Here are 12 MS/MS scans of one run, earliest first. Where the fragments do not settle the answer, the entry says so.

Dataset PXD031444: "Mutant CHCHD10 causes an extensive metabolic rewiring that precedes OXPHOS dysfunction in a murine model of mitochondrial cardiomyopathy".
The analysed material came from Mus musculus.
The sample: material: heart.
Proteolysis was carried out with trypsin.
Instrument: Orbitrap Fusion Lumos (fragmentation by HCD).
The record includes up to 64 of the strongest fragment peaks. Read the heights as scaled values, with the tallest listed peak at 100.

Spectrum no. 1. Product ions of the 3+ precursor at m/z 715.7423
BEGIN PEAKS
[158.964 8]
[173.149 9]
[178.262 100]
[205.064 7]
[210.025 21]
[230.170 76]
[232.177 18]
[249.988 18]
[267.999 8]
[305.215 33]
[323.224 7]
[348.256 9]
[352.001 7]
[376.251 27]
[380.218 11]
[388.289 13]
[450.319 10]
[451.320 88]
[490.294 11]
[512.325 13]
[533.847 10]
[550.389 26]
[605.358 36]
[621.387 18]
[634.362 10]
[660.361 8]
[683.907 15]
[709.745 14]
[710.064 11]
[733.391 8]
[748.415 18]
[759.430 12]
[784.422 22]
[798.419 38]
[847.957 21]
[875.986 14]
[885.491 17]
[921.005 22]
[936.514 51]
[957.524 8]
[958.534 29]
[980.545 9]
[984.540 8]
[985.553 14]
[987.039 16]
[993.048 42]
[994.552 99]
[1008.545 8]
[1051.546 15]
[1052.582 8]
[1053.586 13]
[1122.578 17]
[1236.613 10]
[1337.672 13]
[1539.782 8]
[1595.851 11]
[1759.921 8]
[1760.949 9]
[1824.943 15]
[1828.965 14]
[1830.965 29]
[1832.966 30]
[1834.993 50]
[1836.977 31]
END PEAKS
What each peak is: y1 451.320, y2 550.389, y6 936.514, y7 1051.546, y8 1122.578, y9 1236.613, y10 1337.672, y11++ 885.491, b1 376.251, b4++ 512.325, b6++ 605.358, b10 1595.851, b10++ 798.419, b11++ 847.957, a1 348.256, prec-H2O+++ 709.745, prec-NH3+++ 710.064, intact tag 305.215
Possible sequences:
1. [TMTpro]-AK[TMTpro]TNADTD[Dehydrated]GMVK[TMTpro], uncertain, 55%
2. [TMTpro]-AK[TMTpro]TNADT[Dehydrated]DGMVK[TMTpro], outside chance, 30%
Localization is not certain.
Taxon: Mus musculus

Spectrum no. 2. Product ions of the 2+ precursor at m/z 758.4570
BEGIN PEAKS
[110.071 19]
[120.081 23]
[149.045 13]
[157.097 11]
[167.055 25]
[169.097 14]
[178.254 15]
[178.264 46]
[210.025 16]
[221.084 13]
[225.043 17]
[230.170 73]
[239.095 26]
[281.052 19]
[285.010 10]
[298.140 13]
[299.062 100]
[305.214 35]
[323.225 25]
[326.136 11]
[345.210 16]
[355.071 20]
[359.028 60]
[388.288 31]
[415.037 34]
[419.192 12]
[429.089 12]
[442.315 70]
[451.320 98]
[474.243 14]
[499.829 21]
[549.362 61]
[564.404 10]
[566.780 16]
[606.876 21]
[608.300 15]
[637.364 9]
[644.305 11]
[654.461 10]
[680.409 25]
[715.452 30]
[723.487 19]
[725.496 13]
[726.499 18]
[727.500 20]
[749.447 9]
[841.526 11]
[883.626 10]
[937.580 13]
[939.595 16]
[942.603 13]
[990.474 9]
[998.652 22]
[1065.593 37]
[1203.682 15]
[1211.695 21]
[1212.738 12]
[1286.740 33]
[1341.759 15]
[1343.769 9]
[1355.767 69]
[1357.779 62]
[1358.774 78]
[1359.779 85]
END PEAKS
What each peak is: y1 451.320, y2 883.626, y3 998.652, y4++ 549.362, y5 1212.738, y5++ 606.876, y6++ 680.409, b2 157.097, b4 419.192, b7 1065.593, prec-H2O++ 749.447, immonium F 120.081, intact tag 305.214
Possible sequences:
1. GVFDVDK[TMTpro]K[TMTpro], secure, 99%
Taxon: Mus musculus
Stretches of unproven order: G1-V2

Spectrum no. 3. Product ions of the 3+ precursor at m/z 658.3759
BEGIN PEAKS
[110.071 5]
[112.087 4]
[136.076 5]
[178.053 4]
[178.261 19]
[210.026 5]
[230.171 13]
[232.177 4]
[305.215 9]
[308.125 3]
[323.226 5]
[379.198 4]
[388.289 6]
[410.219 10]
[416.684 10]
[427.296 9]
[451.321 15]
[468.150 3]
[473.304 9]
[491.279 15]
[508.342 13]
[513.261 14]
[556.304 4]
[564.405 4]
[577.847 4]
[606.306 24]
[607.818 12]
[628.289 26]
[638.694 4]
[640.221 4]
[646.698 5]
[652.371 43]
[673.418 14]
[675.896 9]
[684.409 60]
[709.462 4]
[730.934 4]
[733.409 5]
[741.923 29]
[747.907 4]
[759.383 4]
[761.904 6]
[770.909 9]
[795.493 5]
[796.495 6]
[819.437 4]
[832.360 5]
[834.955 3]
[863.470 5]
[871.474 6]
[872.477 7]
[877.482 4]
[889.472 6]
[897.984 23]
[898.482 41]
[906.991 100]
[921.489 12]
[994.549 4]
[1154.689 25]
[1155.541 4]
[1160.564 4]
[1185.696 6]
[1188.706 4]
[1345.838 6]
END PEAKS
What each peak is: no assignments
Possible sequences: no reliable match

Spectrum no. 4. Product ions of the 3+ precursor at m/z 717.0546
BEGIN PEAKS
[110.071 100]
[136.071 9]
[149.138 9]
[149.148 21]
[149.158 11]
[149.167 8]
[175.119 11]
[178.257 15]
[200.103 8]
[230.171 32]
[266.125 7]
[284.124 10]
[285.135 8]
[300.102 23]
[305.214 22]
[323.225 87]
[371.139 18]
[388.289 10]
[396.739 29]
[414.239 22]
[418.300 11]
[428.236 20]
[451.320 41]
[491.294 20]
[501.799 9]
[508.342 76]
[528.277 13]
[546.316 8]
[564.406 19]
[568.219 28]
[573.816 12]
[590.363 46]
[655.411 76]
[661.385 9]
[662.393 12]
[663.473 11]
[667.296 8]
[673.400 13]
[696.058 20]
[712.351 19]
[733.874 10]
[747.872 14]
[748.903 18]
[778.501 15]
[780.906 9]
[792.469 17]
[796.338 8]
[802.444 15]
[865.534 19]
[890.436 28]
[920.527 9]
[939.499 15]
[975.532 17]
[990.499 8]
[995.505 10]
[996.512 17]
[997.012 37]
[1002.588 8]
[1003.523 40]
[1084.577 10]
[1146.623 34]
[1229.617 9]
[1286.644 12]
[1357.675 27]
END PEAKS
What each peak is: y1 451.320, y2 508.342, y3 655.411, y4 792.469, y4++ 396.739, y6 920.527, y8 1146.623, y8++ 573.816, b6 890.436, b7 1003.523, b9 1229.617, b10 1286.644, b11 1357.675, b12++ 747.872, a7 975.532, GAH internal 266.125, PEG internal 284.124, immonium H 110.071, intact tag 305.214
Possible sequences:
1. [TMTpro]-C[Carbamidomethyl]GVAQ[Ammonia-loss]SIPEGAHFGK[TMTpro], favoured, 70%

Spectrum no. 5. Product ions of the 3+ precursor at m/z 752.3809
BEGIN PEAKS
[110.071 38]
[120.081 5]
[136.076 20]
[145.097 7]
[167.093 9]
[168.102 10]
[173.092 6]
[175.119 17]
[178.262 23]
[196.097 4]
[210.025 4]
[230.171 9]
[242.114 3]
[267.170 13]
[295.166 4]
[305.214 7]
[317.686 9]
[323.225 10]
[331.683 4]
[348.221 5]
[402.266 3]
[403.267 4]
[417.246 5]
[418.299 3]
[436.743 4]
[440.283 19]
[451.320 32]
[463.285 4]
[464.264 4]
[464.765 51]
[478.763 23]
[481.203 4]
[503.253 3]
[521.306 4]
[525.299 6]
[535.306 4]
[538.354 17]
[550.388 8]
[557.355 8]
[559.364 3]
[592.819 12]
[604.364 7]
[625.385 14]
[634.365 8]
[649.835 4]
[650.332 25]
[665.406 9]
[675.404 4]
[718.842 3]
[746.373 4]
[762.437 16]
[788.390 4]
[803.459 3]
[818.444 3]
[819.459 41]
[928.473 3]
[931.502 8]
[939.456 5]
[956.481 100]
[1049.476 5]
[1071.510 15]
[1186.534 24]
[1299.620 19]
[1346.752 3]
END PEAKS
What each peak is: y1 175.119, b1 418.299, b3 604.364, b4 675.404, b5 803.459, y8-H2O 928.473, prec-NH3+++ 746.373, intact tag 305.214
Possible sequences:
1. [TMTpro]-LADAQSEAAM[Oxidation]EEIEATVR as its M+1 isotope, uncertain, 45%

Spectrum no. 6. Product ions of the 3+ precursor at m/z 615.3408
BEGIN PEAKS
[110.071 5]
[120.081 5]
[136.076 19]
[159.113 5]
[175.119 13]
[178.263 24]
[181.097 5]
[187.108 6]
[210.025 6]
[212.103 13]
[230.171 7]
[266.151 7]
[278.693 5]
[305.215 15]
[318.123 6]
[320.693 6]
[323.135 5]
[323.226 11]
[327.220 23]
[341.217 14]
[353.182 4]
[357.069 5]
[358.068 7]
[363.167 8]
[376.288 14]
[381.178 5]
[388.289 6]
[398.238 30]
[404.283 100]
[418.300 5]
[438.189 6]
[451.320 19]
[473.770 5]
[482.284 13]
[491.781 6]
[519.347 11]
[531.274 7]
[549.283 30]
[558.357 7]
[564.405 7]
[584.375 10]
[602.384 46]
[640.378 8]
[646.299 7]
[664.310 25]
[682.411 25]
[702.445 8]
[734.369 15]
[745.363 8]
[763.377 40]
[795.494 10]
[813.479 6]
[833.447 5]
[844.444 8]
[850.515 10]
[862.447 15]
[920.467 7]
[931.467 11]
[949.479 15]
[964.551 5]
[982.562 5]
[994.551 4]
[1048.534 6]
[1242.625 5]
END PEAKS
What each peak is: y1 175.119, y4 549.283, y5 664.310, y6 763.377, y7 862.447, y8 949.479, y11 1242.625, b1 404.283, b3 602.384, b7 982.562, y2-NH3 318.123, y4-H2O 531.274, y5-H2O 646.299, y6-H2O 745.363, y7-H2O 844.444, y8-H2O 931.467, b3-H2O 584.375, b7-H2O 964.551, a1 376.288, VS-CO internal 159.113, VS internal 187.108, PN[Ammonia-loss]VS internal 381.178, intact tag 305.215
Possible sequences:
1. [TMTpro]-VPTPN[Ammonia-loss]VSVVDLTC[Carbamidomethyl]R, outside chance, 30%

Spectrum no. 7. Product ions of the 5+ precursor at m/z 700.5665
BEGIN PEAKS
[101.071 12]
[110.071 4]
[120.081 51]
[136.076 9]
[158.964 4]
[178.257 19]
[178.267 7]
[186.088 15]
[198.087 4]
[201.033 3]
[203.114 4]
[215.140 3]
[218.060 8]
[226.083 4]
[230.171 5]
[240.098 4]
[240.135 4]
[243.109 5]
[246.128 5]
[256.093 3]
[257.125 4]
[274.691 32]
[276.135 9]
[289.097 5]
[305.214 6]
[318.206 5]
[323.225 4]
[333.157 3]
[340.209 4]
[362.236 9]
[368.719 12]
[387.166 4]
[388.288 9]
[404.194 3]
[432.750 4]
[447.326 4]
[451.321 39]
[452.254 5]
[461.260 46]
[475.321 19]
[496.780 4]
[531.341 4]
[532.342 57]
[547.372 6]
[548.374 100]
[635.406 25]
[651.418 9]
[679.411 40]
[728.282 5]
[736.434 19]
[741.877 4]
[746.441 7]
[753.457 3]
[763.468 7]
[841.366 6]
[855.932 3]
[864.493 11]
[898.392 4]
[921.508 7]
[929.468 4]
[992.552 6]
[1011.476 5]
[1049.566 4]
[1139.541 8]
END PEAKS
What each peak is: y1 451.321, y2 548.374, y2++ 274.691, y3 635.406, y3++ 318.206, y4 763.468, b1 362.236, b2 475.321, b3 532.342, b4 679.411, b5 736.434, b6 864.493, b7 921.508, b8 992.552, b9 1049.566, y4-NH3 746.441, a2 447.326, a4 651.418, GQ internal 186.088, GC[Carbamidomethyl] internal 218.060, GQG internal 243.109, QQ internal 257.125, QF internal 276.135, AGC[Carbamidomethyl] internal 289.097, FGQ internal 333.157, QFQ internal 404.194, immonium Q 101.071, immonium H 110.071, immonium F 120.081, intact tag 305.214
Possible sequences:
1. [TMTpro]-GIGFGQGAGC[Carbamidomethyl]LSTDTGEHLGLQFQQSPK[TMTpro], probable, 90%
Taxon: Mus musculus
Stretches of unproven order: C10-Q24

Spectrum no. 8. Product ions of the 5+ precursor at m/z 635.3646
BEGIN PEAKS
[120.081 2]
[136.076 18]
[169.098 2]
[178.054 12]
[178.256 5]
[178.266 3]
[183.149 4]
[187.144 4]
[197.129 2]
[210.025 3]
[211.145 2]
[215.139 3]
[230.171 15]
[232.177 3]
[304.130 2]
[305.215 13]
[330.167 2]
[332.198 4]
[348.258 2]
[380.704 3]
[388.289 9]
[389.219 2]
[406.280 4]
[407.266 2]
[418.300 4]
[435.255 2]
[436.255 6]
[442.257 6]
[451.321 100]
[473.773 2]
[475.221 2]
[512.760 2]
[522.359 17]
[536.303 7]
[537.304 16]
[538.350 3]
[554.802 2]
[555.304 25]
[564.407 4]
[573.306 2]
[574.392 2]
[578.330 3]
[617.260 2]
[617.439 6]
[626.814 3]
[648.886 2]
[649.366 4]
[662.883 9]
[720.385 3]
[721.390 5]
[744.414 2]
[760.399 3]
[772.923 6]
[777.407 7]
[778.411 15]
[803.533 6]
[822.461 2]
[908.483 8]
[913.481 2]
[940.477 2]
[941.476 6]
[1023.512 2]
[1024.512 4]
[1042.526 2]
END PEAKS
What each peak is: y1 451.321, y2 522.359, y5 803.533, b1 418.300, b2 578.330, b3 649.366, b4 778.411, b6++ 662.883, b7++ 744.414, b8++ 772.923, b9++ 822.461, b11++ 908.483, b4-H2O 760.399, PA internal 169.098, PI-CO internal 183.149, LT-CO internal 187.144, LT-H2O internal 197.129, PI internal 211.145, LT internal 215.139, immonium Y 136.076, intact tag 305.215
Possible sequences:
1. [TMTpro]-IC[Carbamidomethyl]AENK[TMTpro]YGVGDPILTEPAIAK[TMTpro] as its M+1 isotope, secure, 99%
Taxon: Mus musculus
Stretches of unproven order: N5-K6, G10-D11, P12-E16, P17-I19

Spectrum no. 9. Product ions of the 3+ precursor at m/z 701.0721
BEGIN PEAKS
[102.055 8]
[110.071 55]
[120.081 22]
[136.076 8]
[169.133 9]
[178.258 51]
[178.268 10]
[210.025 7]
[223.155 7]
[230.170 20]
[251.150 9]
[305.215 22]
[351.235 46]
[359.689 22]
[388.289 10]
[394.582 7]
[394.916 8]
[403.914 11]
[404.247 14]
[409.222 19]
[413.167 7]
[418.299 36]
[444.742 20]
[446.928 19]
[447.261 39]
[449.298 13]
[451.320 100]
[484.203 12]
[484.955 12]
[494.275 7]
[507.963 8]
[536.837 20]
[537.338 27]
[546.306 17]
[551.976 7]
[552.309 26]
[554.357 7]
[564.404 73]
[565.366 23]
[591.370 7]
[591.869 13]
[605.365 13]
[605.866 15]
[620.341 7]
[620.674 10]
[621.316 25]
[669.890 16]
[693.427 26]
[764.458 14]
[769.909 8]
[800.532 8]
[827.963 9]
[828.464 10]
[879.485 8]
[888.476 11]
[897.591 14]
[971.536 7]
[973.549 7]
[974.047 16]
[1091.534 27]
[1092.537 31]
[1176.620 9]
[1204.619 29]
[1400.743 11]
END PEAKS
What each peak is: y1 451.320, y2 564.404, y3++ 351.235, y4 800.532, y5 897.591, y5++ 449.298, b1 418.299, b2 565.366, b3 693.427, b4 764.458, b5 879.485, b7 1091.534, b8 1204.619, b10 1400.743, a8 1176.620, HL-CO internal 223.155, HL internal 251.150, immonium H 110.071, immonium F 120.081, intact tag 305.215, b7 M+1 1092.537
Possible sequences:
1. [TMTpro]-LFQADN[Ammonia-loss]DLPVHLK[TMTpro], favoured, 75%

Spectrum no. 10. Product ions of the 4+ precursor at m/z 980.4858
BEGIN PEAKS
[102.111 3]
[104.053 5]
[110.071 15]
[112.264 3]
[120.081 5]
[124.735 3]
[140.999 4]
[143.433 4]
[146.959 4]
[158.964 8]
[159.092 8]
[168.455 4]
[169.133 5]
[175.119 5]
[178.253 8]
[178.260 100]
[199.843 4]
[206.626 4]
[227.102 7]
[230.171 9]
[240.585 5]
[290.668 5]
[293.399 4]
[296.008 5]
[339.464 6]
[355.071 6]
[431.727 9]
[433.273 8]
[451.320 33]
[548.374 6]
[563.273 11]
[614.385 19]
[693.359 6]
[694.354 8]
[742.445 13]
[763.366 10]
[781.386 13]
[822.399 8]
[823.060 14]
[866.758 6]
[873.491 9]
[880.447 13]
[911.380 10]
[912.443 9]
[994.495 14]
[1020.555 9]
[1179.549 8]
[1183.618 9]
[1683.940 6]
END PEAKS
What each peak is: y1 451.320, y2 614.385, y3 742.445, y4 873.491, y5 1020.555, y6 1183.618, b1 433.273, b3 694.354, b4 781.386, b5 880.447, b6 994.495, b21+++ 912.443, immonium M 104.053, immonium H 110.071, immonium F 120.081
Possible sequences:
1. [TMTpro]-QC[Carbamidomethyl]TSVNMEDLVIAHHEMGHIQYFMQYK[TMTpro] as its M+1 isotope, probable, 90%
Taxon: Mus musculus
Stretches of unproven order: C2-T3, M7-Q21

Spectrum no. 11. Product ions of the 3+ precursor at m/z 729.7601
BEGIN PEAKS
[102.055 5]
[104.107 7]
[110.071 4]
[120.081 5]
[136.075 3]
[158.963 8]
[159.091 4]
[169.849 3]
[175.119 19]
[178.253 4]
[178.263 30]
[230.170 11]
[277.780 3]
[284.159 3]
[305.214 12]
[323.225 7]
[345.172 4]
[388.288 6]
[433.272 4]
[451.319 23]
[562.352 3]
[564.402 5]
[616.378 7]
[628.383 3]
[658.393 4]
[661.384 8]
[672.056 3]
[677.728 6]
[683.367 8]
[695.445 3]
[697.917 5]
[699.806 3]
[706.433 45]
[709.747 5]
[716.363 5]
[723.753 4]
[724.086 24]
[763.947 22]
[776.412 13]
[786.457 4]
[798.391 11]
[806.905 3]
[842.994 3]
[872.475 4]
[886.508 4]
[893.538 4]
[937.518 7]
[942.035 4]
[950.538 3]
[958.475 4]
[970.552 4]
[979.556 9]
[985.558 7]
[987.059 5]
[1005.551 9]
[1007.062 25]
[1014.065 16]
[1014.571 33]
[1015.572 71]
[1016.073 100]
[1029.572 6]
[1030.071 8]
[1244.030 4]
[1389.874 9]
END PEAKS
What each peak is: y1 175.119, y5 616.378, y9 1389.874, y9++ 695.445, y10++ 763.947, b1 433.272, b3 661.384, b4 798.391, b8++ 786.457, b9++ 842.994, b10++ 886.508, b11++ 950.538, prec-H2O+++ 723.753, prec-NH3+++ 724.086, immonium E 102.055, intact tag 305.214
Possible sequences:
1. [TMTpro]-QLDDLK[TMTpro]VELSQLR, carrying a sodium ion in place of a proton (+21.982 Da) at an undetermined site, probable, 90%
Taxon: Mus musculus

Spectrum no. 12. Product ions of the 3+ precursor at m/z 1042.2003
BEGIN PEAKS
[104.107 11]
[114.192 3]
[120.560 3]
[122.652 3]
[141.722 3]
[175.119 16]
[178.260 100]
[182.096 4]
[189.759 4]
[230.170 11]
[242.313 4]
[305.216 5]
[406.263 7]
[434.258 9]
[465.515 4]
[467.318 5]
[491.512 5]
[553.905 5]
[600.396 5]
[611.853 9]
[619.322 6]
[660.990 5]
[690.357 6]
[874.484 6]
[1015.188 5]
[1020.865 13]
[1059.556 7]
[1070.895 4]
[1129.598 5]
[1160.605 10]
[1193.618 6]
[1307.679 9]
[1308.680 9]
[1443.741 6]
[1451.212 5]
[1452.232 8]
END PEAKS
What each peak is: y1 175.119, y5 619.322, y6 690.357, y8 874.484, y10 1059.556, y11 1160.605, y12 1307.679, b1 434.258, a1 406.263, intact tag 305.216, y12 M+1 1308.680
Possible sequences:
1. [TMTpro]-EGM[Oxidation]TK[TMTpro]DEC[Carbamidomethyl]LQFTANALALAMER as its M+1 isotope, probable, 90%
Taxon: Mus musculus
Stretches of unproven order: G2-Q10, A13-N14, A15-L16, L18-E21